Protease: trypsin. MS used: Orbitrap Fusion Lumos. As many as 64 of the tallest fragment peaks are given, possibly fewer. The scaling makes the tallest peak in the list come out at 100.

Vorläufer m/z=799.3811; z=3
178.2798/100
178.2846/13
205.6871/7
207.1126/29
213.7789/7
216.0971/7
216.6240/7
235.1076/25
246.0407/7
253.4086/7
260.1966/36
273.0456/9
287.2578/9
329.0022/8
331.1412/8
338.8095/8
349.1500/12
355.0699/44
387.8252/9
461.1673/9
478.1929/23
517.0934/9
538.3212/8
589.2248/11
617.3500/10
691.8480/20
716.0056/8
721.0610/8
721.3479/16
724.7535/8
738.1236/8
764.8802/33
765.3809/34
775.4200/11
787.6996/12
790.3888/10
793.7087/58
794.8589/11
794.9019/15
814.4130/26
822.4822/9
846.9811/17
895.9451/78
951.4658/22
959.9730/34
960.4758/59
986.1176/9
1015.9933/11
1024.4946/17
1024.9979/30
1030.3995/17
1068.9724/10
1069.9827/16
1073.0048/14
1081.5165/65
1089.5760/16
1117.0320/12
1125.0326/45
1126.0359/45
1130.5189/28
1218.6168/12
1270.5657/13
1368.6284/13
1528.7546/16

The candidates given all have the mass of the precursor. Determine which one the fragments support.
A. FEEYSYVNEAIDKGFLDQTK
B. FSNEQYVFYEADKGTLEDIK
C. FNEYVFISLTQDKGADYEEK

Pick B, FSNEQYVFYEADKGTLEDIK. A count of matched b and y ions gives 2 for A, 17 for B and 1 for C.

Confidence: 0.99
Fragment matches:
207.11	a2
235.11	b2
260.20	y2
331.14	b3-H2O
349.15	b3
461.17	b4-NH3
478.19	b4
589.22	b5-NH3
617.35	y5
721.35	y18(3+)
764.88	y13(2+)
765.38	y13(2+)+i
775.42	y7
793.71	precursor-NH3(3+)
814.41	y14(2+)
895.95	y15(2+)
951.47	y16-NH3(2+)
959.97	y16(2+)
960.48	y16(2+)+i
1024.49	y17(2+)
1025.00	y17(2+)+i
1068.97	b18(2+)
1073.00	y18-NH3(2+)
1081.52	y18(2+)
1089.58	y10
1125.03	y19(2+)
1218.62	y11
1528.75	y13